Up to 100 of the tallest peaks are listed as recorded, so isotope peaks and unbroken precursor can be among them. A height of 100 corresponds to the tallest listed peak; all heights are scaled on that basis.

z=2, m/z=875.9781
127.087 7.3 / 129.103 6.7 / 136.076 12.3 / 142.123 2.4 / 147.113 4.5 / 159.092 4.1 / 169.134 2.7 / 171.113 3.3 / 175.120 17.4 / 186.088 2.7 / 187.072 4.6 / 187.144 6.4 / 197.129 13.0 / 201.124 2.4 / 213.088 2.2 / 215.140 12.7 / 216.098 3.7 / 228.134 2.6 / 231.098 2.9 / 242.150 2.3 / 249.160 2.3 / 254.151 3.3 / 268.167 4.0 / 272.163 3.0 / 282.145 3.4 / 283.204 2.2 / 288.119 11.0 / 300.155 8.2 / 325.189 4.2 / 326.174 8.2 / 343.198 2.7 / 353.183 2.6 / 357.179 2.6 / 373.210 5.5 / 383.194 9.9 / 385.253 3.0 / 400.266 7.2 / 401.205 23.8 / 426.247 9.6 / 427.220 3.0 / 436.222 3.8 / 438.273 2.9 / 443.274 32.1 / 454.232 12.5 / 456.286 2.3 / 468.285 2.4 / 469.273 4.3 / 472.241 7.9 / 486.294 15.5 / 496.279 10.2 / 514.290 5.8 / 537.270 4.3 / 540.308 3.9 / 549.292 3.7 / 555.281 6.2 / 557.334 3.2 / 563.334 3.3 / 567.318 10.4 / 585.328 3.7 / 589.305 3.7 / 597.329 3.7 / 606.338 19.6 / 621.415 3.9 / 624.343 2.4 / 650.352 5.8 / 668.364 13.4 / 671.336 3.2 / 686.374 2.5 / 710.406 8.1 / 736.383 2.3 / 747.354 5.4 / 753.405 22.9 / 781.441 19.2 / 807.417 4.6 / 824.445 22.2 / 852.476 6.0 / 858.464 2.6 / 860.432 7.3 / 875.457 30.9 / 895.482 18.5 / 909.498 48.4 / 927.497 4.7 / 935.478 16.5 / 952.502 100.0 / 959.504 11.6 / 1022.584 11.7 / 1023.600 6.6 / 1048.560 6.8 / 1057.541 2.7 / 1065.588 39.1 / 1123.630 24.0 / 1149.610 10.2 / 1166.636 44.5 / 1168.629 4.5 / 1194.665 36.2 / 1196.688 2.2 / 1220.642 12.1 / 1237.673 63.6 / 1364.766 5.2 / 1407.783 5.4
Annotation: 175.120 (y(1) +R); 443.274 (y(3) +PK[Carbamyl]); 606.338 (y(4) +Y); 753.405 (y(5) +F); 824.445 (y(6) +A); 895.482 (y(7) +A); 952.502 (y(8) +G); 1065.588 (y(9) +L); 1166.636 (y(10) +T); 1237.673 (y(11) +A); 1407.783 (y(13) +GI); 215.140 (b(2) +LT); 401.205 (b(4) +EG); 514.290 (b(5) +I); 585.328 (b(6) +A); 686.374 (b(7) +T); 426.247 (y(3)-NH3); 589.305 (y(4)-NH3); 736.383 (y(5)-NH3); 807.417 (y(6)-NH3); 935.478 (y(8)-NH3); 1048.560 (y(9)-NH3); 1149.610 (y(10)-NH3); 1220.642 (y(11)-NH3); 197.129 (b(2)-H2O); 326.174 (b(3)-H2O); 383.194 (b(4)-H2O); 496.279 (b(5)-H2O); 567.318 (b(6)-H2O); 668.364 (b(7)-H2O); 781.441 (b(8)-H2O); 187.144 (a(2)); 373.210 (a(4)); 486.294 (a(5)); 557.334 (a(6)); 171.113 (internal-GI); 187.072 (internal-EG); 213.088 (internal-TE-H2O); 231.098 (internal-TE); 242.150 (internal-GIA); 254.151 (internal-TLG-H2O); 272.163 (internal-TLG); 282.145 (internal-EGI-H2O); 288.119 (internal-TEG); 300.155 (internal-EGI); 343.198 (internal-GIAT); 136.076 (Imm-Y)
Possible identities:
* LTEGIATLGAAFYPK[Carbamyl]R | high
Modifications: carbamylation on K15
Precursor error: +0.2 ppm
Explained intensity: 65%
Cleavages seen: 13 of 15
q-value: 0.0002
Observed mass: 1749.942 Da
Order not shown by the fragments: L1-T2, P14-K15

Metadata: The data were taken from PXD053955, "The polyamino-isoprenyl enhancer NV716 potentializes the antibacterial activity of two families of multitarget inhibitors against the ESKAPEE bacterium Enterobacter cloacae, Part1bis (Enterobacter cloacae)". Species sampled: Enterobacter cloacae. Protease: trypsin. MS/MS acquired on Q Exactive Plus. Charge deconvolution was applied to those fragments whose charge was readable.